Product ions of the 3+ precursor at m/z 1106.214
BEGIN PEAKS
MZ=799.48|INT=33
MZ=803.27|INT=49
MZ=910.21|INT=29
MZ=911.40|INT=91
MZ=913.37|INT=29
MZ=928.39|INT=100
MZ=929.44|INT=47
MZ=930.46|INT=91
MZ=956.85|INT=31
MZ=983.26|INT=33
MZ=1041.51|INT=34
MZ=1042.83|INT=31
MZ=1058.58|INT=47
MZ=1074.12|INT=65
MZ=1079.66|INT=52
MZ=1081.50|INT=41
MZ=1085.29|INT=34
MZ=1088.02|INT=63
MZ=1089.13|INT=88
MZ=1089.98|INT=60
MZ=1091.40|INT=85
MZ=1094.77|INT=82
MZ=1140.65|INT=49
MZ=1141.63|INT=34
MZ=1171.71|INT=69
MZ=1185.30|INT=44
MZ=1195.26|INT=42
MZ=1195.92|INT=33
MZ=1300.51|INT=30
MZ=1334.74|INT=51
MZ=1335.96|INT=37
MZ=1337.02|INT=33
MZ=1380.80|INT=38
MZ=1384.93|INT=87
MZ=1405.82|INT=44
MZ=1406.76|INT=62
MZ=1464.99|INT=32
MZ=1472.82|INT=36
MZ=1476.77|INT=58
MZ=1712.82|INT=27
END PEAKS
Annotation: {"y(9)": 930.46, "y(10)": 1058.58, "y(11)": 1171.71, "y(12)": 1334.74, "y(13)": 1405.82, "y(14)": 1476.77, "y(15)^2": 803.27, "y(21)^2": 1089.13, "y(23)^2": 1195.26, "b(7)": 928.39, "b(15)": 1712.82, "b(17)^2": 956.85, "b(27)^2": 1472.82, "y(9)-NH3": 913.37, "b(14)^2 or b(6)": 799.48, "b(7) iso1": 929.44}
Best candidate: [Carbamidomethyl]-QREEQAEPDGTEVADKAAYLQGLNSADLLK
Estimated confidence: 0.15
Lower-ranked matches: QREEQAE[Carbamidomethyl]PDGTEVADKAAYLQGLNSADLLK, 0.10; QRE[Carbamidomethyl]EQAEPDGTEVADKAAYLQGLNSADLLK, 0.05; QREE[Carbamidomethyl]QAEPDGTEVADKAAYLQGLNSADLLK, 0.05

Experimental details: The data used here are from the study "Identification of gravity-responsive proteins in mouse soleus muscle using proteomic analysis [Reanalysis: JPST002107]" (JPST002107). The sample analysed here came from Mus musculus. Sample conditions: strain: C57BL/6J; material: soleus muscle; treatment: hypergravity. Proteins were cut into peptides with trypsin. Spectra were acquired on LTQ Orbitrap Elite. Fragment tolerance: 0.5 m/z.